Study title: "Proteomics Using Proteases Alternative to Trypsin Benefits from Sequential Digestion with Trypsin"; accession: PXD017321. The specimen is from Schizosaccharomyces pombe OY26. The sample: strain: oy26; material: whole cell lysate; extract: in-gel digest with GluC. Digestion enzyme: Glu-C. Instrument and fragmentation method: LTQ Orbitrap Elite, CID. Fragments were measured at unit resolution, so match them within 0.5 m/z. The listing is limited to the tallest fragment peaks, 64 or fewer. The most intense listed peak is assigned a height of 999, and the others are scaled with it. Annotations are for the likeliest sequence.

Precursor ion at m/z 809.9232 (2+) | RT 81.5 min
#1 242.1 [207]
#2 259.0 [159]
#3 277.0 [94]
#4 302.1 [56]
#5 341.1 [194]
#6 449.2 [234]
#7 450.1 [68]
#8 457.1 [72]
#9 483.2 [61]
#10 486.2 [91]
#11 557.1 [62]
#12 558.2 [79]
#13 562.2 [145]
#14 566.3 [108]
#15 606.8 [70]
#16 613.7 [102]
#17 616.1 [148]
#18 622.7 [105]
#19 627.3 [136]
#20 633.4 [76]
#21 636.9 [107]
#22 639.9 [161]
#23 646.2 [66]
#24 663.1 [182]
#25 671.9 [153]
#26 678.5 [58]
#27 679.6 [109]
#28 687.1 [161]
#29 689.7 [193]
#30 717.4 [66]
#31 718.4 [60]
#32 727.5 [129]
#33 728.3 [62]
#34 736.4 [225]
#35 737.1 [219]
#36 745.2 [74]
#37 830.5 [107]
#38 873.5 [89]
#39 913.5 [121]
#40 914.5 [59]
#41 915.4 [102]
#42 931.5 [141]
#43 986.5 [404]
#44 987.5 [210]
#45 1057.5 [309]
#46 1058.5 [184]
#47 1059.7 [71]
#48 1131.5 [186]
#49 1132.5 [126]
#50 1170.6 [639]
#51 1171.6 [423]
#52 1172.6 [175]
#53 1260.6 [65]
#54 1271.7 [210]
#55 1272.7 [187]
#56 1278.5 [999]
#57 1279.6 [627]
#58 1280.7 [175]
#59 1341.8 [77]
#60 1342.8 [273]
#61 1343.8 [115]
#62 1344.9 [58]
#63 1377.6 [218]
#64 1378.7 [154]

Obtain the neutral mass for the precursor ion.
From (m/z − 1.00728) × 2 we get 1617.832 Da.

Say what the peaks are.
242.1: b(2)+; 259.0: y(2)-H2O+; 277.0: y(2)+; 341.1: b(3)+; 449.2: y(4)+; 450.1: y(4)+ 13C; 457.1: y(9)-H2O++; 562.2: y(5)+; 633.4: y(6)+; 639.9: y(12)++; 671.9: b(13)++; 736.4: b(14)++; 913.5: y(9)-H2O+; 915.4: b(8)+; 931.5: y(9)+; 986.5: b(9)+; 987.5: b(9)+ 13C; 1057.5: b(10)+; 1058.5: b(10)+ 13C; 1170.6: b(11)+; 1171.6: b(11)+ 13C; 1260.6: y(12)-H2O+; 1271.7: b(12)+; 1272.7: b(12)+ 13C; 1278.5: y(12)+; 1279.6: y(12)+ 13C; 1342.8: b(13)+; 1343.8: b(13)+ 13C; 1377.6: y(13)+; 1378.7: y(13)+ 13C

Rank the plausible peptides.
  IQVPSYRAAALTAEE	near certain

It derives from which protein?
Histidinol dehydrogenase (his2, Q9P777), residues 6 to 20.

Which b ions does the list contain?
b2, b3, b8, b9, b10, b11, b12, b13 and b14.

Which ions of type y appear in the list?
y2, y4, y5, y6, y9, y12 and y13.